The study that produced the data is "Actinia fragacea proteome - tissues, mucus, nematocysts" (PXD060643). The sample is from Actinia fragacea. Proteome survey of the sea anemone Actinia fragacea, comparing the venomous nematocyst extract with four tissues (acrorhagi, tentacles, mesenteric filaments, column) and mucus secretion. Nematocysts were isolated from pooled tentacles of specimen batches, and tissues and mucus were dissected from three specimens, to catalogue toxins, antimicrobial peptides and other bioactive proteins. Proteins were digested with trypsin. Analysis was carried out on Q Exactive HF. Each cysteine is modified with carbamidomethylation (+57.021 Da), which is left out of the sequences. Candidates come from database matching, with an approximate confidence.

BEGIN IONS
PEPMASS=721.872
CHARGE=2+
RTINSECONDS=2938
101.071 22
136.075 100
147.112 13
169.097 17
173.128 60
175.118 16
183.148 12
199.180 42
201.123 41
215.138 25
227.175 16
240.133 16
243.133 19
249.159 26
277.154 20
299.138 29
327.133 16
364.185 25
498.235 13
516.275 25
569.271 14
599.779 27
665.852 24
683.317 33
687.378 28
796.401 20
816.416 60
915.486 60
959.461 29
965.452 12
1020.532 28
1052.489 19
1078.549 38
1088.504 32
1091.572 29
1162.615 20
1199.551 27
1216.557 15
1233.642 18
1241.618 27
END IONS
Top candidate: ILQEYINAGYMK (confidence 99%)
Modifications: none
Molecular formula: C66H103N15O19S
Share of listed intensity explained: 34%
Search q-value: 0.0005
Protein: Uncharacterized protein LOC116294664 isoform X1 (LOC116294664, A0A6P8HZX9)
Position in protein: 391-402
Stretches of unproven order: G9-M11
Matched peaks:
Y immonium: 136.075
a2: 199.180
y6: 683.317
y9: 1088.504
y8: 959.461
y10-H2O++: 599.779
Q immonium: 101.071
y7: 796.401
b2: 227.175
y10: 1216.557
y5: 569.271
y4: 498.235
y1: 147.112
Looks chimeric with: LPAAASGDMVLATVK (2+, m/z 722.40): y10 1020.532, y11 1091.572, y12 1162.615, y13 1233.642